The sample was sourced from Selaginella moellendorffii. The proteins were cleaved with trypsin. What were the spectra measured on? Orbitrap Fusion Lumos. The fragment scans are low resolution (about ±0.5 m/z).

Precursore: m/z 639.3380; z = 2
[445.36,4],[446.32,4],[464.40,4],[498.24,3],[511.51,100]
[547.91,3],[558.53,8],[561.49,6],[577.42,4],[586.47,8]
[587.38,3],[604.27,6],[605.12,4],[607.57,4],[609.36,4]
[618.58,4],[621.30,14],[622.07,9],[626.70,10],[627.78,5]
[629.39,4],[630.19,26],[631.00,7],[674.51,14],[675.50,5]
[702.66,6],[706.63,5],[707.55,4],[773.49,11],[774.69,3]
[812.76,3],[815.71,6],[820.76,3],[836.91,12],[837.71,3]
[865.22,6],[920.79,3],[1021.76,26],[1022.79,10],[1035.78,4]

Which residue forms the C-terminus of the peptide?
Arginine [R].

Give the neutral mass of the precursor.
1276.661 Da, where the mass equals 2 times (m/z − 1.00728).

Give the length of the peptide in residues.
Peptide length = 11 residues.

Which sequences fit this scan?
ELDFVLDTVAR
Confidence in the match: almost certain
Other possibilities: -

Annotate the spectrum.
- y5, 561.49
- b5-18, 586.47
- b5-18 M+1, 587.38
- b5, 604.27
- parent-18^2+, 630.19
- y6, 674.51
- y6 M+1, 675.50
- y7, 773.49
- y7 M+1, 774.69

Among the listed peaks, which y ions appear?
y5, y6 and y7.

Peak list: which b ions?
b5.

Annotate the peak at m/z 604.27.
m/z 604.27 is identified as b5, representing the first 5 residues (ELDFV), charge 1+.

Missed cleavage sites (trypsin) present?
None present.